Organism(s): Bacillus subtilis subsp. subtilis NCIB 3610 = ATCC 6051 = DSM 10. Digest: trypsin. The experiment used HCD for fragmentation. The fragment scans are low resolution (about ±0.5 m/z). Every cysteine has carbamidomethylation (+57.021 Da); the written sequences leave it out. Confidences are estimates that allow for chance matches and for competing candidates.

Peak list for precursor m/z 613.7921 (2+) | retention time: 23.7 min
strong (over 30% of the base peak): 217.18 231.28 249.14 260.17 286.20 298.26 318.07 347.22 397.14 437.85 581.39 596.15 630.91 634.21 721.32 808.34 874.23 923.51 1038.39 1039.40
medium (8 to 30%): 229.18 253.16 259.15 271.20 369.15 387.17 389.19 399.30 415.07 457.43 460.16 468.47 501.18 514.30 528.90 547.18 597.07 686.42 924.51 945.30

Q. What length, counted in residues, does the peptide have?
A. It contains 12 residues.

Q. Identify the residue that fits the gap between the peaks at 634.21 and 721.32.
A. The peaks are 87.11 apart, matching serine (S) with residue mass 87.03.

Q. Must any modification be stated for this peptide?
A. No modifications to list.

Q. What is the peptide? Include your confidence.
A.
- TSDDSSSSISLK	almost certain, 99%

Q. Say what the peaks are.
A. y2 260.17; y6(2+) 318.07; y3 347.22; y4 460.16; y5 547.18; y6 634.21; y7 721.32; y8 808.34; y9 923.51; y9 isotope 924.51; y10 1038.39; y10 isotope 1039.40